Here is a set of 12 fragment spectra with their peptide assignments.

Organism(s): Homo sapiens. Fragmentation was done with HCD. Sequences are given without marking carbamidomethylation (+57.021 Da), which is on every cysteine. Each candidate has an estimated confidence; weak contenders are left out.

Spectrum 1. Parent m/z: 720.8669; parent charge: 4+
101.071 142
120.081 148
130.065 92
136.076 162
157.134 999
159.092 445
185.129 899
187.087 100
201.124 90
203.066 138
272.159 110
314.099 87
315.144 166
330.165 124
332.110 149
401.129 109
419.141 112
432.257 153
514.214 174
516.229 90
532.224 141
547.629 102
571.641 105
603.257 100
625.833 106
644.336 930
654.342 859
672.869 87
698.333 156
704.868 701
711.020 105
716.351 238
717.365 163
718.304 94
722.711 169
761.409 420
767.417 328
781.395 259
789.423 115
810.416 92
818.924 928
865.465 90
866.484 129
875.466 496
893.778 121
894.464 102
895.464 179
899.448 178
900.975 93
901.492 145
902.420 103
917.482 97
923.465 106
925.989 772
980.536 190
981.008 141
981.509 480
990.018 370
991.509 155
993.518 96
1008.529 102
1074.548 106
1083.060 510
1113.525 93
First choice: LASDESLWQTLDLTGKN(deam)LHPDVTGRL
Est. probability: 0.90
Other candidates: nothing close
Peaks accounted for: 101.071 Imm-Q, 157.134 a2, 159.092 Imm-W, 185.129 b2, 203.066 internal SD, 272.159 b3, 315.144 internal WQ, 516.229 b5, 603.257 b6, 625.833 y11^2, 654.342 y12^2, 698.333 b7-H2O, 704.868 y13^2, 716.351 b7, 761.409 y14^2, 810.416 y15-NH3^2, 818.924 y15^2, 866.484 y16-H2O^2, 875.466 y16^2, 894.464 y8, 899.448 y24^3, 902.420 b8, 917.482 y17-NH3^2, 925.989 y17^2, 981.008 y18-H2O^2, 981.509 y18-NH3^2, 990.018 y18^2, 1074.548 y19-NH3^2, 1083.060 y19^2, 1113.525 b10-H2O

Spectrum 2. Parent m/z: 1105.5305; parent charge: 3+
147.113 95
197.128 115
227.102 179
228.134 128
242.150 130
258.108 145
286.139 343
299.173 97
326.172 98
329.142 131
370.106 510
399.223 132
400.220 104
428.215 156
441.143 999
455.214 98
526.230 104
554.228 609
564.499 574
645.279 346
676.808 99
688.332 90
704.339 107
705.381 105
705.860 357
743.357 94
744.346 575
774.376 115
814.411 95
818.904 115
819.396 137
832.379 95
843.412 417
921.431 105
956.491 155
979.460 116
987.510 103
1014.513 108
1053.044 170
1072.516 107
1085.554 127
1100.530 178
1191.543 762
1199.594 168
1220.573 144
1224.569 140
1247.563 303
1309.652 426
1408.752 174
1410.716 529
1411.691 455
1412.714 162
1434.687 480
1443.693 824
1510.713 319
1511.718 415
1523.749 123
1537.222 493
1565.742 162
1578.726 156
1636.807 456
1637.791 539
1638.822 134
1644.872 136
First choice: AAVGEPAFLSEEFQNSPEPDLEIVVCSGHGK isolated at M+1
Est. probability: 0.90
Other candidates: nothing close
Peaks accounted for: 147.113 y1, 228.134 internal AVG, 242.150 b3, 286.139 internal VGE, 299.173 b4, 326.172 internal PDL, 400.220 a5, 428.215 b5, 455.214 internal EPDL, 645.279 y6, 705.860 y13^2, 744.346 y7, 818.904 y15^2, 843.412 y8, 956.491 y9, 1072.516 b11, 1085.554 y10, 1220.573 y22-H2O^2, 1410.716 y13, 1434.687 y26-H2O^2, 1443.693 y26^2, 1636.807 y15

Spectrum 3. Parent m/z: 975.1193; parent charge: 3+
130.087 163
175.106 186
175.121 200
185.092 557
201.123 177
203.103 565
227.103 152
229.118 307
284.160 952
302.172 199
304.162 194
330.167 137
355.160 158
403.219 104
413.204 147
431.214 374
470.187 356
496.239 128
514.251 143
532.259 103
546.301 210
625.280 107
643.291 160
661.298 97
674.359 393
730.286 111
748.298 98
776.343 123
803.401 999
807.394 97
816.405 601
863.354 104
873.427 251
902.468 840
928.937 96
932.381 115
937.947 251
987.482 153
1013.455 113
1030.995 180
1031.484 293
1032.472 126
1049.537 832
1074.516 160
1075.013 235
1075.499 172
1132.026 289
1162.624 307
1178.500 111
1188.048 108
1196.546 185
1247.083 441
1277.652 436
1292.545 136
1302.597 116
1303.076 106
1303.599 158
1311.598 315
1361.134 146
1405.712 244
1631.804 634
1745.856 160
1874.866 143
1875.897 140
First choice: TTVETEDSSVENPEQDLFVEQKERN
Est. probability: 0.99
Other candidates: nothing close
Peaks accounted for: 175.106 a2, 185.092 b2-H2O, 201.123 internal TV, 203.103 b2, 227.103 internal PE, 229.118 internal VE, 284.160 b3-H2O, 302.172 b3, 330.167 internal TVE, 355.160 internal PEQ, 403.219 a4, 413.204 b4-H2O, 431.214 b4, 470.187 internal ENPE, 514.251 b5-H2O, 532.259 b5, 546.301 y4, 643.291 b6-H2O, 661.298 b6, 674.359 y5, 776.343 b7, 803.401 y6, 807.394 y13-H2O^2, 816.405 y13^2, 863.354 b8, 873.427 y14^2, 902.468 y7, 928.937 y15-H2O^2, 932.381 b9-H2O, 937.947 y15^2, 987.482 y16^2, 1030.995 y17^2, 1049.537 y8, 1074.516 y18^2, 1075.013 y18^2 isotope, 1132.026 y19^2, 1162.624 y9, 1178.500 b11, 1188.048 y20-NH3^2, 1196.546 y20^2, 1247.083 y21^2, 1277.652 y10, 1292.545 b12, 1302.597 y22-H2O^2, 1303.076 y22-NH3^2, 1311.598 y22^2, 1361.134 y23^2, 1405.712 y11, 1631.804 y13, 1745.856 y14, 1874.866 y15

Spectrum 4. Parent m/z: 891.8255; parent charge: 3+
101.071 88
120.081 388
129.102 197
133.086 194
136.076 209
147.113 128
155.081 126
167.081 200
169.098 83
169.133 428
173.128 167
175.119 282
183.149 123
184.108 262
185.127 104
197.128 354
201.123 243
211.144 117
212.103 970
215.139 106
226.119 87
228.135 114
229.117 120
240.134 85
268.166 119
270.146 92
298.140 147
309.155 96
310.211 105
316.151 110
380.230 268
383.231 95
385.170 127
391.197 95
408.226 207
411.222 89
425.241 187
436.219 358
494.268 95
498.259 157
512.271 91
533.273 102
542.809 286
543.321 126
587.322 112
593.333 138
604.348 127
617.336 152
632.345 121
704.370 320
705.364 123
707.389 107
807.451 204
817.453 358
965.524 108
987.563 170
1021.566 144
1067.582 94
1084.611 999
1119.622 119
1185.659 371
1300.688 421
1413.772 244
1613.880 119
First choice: (pyro)-QLPNPVLDSISIIDTPGILSGEKQR
Est. probability: 0.99
Other candidates: nothing close
Peaks accounted for: 101.071 Imm-Q, 155.081 internal PG, 173.128 internal SI-CO, 175.119 y1, 183.149 internal LP-CO, 184.108 internal PN-CO, 197.128 a2, 201.123 internal SI, 211.144 internal LP, 212.103 internal PN, 229.117 internal LD, 268.166 internal PGI, 298.140 internal LDS-H2O, 309.155 internal PNP, 310.211 internal PVL, 316.151 internal LDS, 408.226 a4, 425.241 internal PVLD, 436.219 b4, 512.271 internal PVLDS, 533.273 b5, 542.809 y10^2, 593.333 y11^2, 604.348 a6, 617.336 y5, 632.345 b6, 704.370 y6, 707.389 y13^2, 807.451 y15^2, 817.453 y7, 987.563 y9, 1021.566 y19^2, 1067.582 y10-NH3, 1084.611 y10, 1119.622 y21^2, 1185.659 y11, 1300.688 y12, 1413.772 y13, 1613.880 y15

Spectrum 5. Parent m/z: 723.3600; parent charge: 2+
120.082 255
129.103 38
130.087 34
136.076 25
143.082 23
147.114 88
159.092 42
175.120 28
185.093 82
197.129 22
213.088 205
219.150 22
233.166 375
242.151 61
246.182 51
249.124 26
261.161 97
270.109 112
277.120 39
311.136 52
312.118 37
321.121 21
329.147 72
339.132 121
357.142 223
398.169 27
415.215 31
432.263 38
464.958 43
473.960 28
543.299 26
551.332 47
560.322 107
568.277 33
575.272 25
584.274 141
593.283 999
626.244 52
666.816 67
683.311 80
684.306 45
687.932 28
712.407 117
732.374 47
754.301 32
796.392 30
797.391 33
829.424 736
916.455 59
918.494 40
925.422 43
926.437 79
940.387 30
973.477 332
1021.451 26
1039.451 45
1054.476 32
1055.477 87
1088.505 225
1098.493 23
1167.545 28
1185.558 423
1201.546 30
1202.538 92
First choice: LFPDGSPGDQWVK
Est. probability: 0.99
Other candidates: nothing close
Peaks accounted for: 120.082 Imm-F, 129.103 y1-H2O, 130.087 y1-NH3, 147.114 y1, 159.092 Imm-W, 185.093 internal SP, 213.088 internal PD, 233.166 a2, 246.182 y2, 261.161 b2, 270.109 internal PDG, 357.142 internal PDGS, 398.169 internal PGDQ, 415.215 y7^2, 432.263 y3, 543.299 y4-NH3, 560.322 y4, 584.274 y11-H2O^2, 593.283 y11^2, 666.816 y12^2, 732.374 y6, 829.424 y7, 916.455 y8, 973.477 y9, 1088.505 y10, 1167.545 y11-H2O, 1185.558 y11

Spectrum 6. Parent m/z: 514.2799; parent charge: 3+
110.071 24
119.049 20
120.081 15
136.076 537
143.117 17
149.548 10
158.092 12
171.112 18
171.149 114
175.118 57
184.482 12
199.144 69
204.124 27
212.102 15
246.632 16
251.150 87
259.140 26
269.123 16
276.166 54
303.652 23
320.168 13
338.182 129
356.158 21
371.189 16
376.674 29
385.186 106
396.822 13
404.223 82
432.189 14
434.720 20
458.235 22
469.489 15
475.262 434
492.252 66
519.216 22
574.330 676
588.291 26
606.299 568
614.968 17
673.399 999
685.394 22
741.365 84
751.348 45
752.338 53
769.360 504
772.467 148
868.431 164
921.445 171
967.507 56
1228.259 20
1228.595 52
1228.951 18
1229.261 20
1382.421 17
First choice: HLSPGNYVVVAQTR
Est. probability: 0.99
Other candidates: nothing close
Peaks accounted for: 110.071 Imm-H, 136.076 Imm-Y, 143.117 internal VA-CO, 158.092 y1-NH3, 171.112 internal VA, 171.149 internal VV-CO, 175.118 y1, 199.144 internal VV, 246.632 b5^2, 251.150 b2, 259.140 y2-NH3, 269.123 internal PGN, 276.166 y2, 303.652 b6^2, 320.168 b3-H2O, 338.182 b3, 356.158 internal SPGN, 376.674 b7-NH3^2, 385.186 b7^2, 404.223 y3, 432.189 internal PGNY, 434.720 b8^2, 458.235 y4-NH3, 475.262 y4, 492.252 b5, 574.330 y5, 588.291 b6-H2O, 606.299 b6, 673.399 y6, 741.365 a7, 751.348 b7-H2O, 752.338 b7-NH3, 769.360 b7, 772.467 y7, 868.431 b8, 967.507 b9

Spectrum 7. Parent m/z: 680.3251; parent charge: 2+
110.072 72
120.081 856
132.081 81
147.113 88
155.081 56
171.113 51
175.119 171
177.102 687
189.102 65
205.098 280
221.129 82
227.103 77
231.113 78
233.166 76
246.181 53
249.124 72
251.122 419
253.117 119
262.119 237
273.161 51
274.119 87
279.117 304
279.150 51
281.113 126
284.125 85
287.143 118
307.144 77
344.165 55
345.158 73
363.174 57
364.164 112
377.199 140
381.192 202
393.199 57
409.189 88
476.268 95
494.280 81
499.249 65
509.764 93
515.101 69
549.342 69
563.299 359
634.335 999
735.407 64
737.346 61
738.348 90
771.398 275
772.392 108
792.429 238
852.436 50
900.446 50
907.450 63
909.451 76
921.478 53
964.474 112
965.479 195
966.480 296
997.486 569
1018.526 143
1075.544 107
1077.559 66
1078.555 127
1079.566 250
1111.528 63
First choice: FTNPEHASVAMR
Est. probability: 0.99
Other candidates: nothing close
Peaks accounted for: 110.072 Imm-H, 120.081 Imm-F, 175.119 y1, 221.129 a2, 231.113 b2-H2O, 249.124 b2, 345.158 b3-H2O, 364.164 internal PEH, 377.199 y3, 476.268 y4, 499.249 y9^2, 563.299 y5, 634.335 y6, 771.398 y7, 900.446 y8, 997.486 y9, 1111.528 y10

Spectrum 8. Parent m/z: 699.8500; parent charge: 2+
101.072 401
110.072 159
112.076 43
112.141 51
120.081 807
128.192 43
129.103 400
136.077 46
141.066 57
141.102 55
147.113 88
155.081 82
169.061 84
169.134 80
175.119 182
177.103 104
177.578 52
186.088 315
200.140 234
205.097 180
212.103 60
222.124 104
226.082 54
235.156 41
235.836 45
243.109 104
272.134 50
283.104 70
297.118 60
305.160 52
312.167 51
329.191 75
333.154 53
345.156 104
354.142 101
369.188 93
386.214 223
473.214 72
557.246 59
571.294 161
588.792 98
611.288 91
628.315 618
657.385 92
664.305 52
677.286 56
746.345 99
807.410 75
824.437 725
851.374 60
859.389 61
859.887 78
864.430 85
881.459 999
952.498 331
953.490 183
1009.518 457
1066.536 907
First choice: FGQGGAGPVGGQGPRG
Est. probability: 0.99
Other candidates: nothing close
Peaks accounted for: 101.072 Imm-Q, 120.081 Imm-F, 155.081 internal GP, 177.103 a2, 186.088 internal GQ, 205.097 b2, 243.109 internal GQG, 305.160 a3, 312.167 y3-NH3, 329.191 y3, 333.154 b3, 369.188 y4-NH3, 386.214 y4, 557.246 b7-H2O, 571.294 y6, 611.288 y7-NH3, 628.315 y7, 807.410 y9-NH3, 824.437 y9, 864.430 y10-NH3, 881.459 y10, 952.498 y11, 1009.518 y12, 1066.536 y13

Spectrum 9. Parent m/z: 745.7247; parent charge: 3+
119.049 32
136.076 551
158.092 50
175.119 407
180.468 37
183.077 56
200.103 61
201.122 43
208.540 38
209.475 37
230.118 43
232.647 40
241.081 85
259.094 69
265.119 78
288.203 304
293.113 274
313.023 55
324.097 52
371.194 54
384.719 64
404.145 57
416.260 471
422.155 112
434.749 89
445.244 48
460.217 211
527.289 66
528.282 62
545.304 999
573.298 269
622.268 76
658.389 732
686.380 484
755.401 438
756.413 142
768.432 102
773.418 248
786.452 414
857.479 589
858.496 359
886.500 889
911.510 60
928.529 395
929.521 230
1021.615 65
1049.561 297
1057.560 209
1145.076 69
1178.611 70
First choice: RTSDLISLYEEAAQIEQLR
Est. probability: 0.99
Other candidates: nothing close
Peaks accounted for: 136.076 Imm-Y, 158.092 y1-NH3, 175.119 y1, 200.103 internal AQ, 201.122 internal IS, 241.081 internal EE-H2O, 259.094 internal EE, 265.119 internal YE-CO, 288.203 y2, 293.113 internal YE, 371.194 internal QIE, 384.719 y6-H2O^2, 404.145 internal YEE-H2O, 416.260 y3, 422.155 internal YEE, 434.749 b8-H2O^2, 460.217 b4, 527.289 y4-H2O, 528.282 y4-NH3, 545.304 y4, 573.298 b5, 658.389 y5, 686.380 b6, 755.401 b7-H2O, 768.432 y6-H2O, 773.418 b7, 786.452 y6, 857.479 y7, 886.500 b8, 911.510 y8-NH3, 928.529 y8, 1049.561 b9, 1057.560 y9, 1178.611 b10

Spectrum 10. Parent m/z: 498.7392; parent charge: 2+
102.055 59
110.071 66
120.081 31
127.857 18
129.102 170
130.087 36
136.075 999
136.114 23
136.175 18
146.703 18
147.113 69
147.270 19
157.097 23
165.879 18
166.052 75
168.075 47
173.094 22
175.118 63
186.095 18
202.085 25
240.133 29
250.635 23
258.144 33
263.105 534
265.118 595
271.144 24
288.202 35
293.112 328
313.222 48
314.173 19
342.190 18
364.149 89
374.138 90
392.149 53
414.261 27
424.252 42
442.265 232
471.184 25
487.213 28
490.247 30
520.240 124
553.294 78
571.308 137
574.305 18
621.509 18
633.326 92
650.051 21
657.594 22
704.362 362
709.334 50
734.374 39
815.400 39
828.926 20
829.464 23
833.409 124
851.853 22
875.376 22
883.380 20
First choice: YEALKEPM(ox)
Est. probability: 0.99
Other candidates: nothing close
Peaks accounted for: 102.055 Imm-E, 136.075 Imm-Y, 166.052 y1, 240.133 internal KE-H2O, 258.144 internal KE, 263.105 y2, 265.118 a2, 293.112 b2, 313.222 internal ALK, 314.173 internal EAL, 364.149 b3, 374.138 y3-H2O, 392.149 y3, 442.265 internal EALK, 520.240 y4, 633.326 y5, 704.362 y6, 734.374 b6, 815.400 y7-H2O, 833.409 y7

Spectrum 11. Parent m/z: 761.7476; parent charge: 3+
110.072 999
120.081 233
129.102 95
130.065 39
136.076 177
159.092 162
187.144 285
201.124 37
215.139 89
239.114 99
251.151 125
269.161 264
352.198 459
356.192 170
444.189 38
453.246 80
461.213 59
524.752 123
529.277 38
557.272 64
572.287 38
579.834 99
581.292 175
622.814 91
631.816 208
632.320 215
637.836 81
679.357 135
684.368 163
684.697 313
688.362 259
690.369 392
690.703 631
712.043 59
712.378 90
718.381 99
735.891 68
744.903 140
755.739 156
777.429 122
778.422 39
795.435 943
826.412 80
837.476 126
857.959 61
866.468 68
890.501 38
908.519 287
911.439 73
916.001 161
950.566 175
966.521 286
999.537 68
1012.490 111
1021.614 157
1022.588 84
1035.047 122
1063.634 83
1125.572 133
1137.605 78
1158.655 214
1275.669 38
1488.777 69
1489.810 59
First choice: TLHTTASNWLHLIPQTLSHL
Est. probability: 0.99
Other candidates: nothing close
Peaks accounted for: 110.072 Imm-H, 159.092 Imm-W, 187.144 a2, 201.124 internal LS, 215.139 b2, 239.114 internal HT, 251.151 y2-H2O, 269.161 y2, 352.198 b3, 356.192 y3, 453.246 b4, 579.834 y10^2, 622.814 b11-H2O^2, 631.816 b11^2, 632.320 b11^2 isotope, 679.357 b12-H2O^2, 688.362 b12^2, 690.369 y18^3, 690.703 y18^3 isotope, 735.891 b13-H2O^2, 744.903 b13^2, 755.739 precursor-H2O^3, 777.429 y7-H2O, 778.422 y7-NH3, 795.435 y7, 826.412 b8, 890.501 y8-H2O, 908.519 y8, 916.001 y16^2, 966.521 y17^2, 999.537 b18-NH3^2, 1012.490 b9, 1021.614 y9, 1035.047 y18^2, 1125.572 b10, 1158.655 y10, 1488.777 b13

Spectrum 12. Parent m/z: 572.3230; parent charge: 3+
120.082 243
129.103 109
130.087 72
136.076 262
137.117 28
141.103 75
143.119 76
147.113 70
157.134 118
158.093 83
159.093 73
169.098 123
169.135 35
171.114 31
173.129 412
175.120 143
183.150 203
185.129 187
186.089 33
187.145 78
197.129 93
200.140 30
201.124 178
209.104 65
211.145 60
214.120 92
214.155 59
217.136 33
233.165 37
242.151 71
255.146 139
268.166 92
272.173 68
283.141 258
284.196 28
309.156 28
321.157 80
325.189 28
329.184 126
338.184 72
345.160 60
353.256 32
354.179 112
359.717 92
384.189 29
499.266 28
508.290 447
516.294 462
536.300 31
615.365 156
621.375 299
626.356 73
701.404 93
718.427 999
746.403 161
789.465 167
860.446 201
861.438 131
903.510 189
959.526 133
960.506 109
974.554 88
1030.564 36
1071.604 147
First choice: SLQLTTPANAPIGLYR
Est. probability: 0.99
Other candidates: nothing close
Peaks accounted for: 136.076 Imm-Y, 141.103 internal PA-CO, 143.119 internal IG-CO, 158.093 y1-NH3, 169.098 internal PA, 171.114 internal IG, 173.129 a2, 175.120 y1, 183.150 internal PI-CO, 186.089 internal AN, 201.124 b2, 211.145 internal PI, 214.155 internal LQ-CO, 242.151 internal LQ, 268.166 internal PIG, 283.141 internal PAN, 284.196 internal IGL, 321.157 y2-NH3, 329.184 b3, 338.184 y2, 354.179 internal PANA, 359.717 y6^2, 384.189 internal TPAN, 508.290 y4, 536.300 y10^2, 621.375 y5, 626.356 b6-H2O, 701.404 y6-NH3, 718.427 y6, 789.465 y7, 903.510 y8, 974.554 y9, 1071.604 y10